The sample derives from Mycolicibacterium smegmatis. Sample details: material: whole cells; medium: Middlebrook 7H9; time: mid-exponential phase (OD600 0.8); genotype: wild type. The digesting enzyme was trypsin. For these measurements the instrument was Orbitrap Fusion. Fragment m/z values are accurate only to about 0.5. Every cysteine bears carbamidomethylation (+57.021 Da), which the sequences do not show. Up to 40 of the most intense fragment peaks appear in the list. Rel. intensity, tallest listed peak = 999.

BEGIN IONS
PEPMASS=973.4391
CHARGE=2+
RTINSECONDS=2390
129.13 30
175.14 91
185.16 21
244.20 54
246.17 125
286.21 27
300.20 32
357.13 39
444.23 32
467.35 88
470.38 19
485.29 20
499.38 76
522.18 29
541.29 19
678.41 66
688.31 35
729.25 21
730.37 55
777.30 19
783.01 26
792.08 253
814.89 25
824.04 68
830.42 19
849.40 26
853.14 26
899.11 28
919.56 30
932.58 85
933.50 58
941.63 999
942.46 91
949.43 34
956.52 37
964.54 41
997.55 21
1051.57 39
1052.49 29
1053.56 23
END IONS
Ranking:
1. IADTGTQFDGM[Oxidation]DRFEAR (0.90)
Share of listed intensity explained: 24%
Backbone bonds with an ion: 7 of 16
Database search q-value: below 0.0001
Source protein: Valine--tRNA ligase (valS, I7G5N8)
Organism: Mycolicibacterium smegmatis
Observed mass: 1944.864 Da
Ion assignments:
246.17	y2
175.14	y1
499.38	y8++
824.04	y14++
678.41	y5
964.54	p-H2O++
357.13	y3-H2O
949.43	b9
300.20	b3
522.18	y4
814.89	y14-H2O++
185.16	b2
997.55	y8
541.29	b6-H2O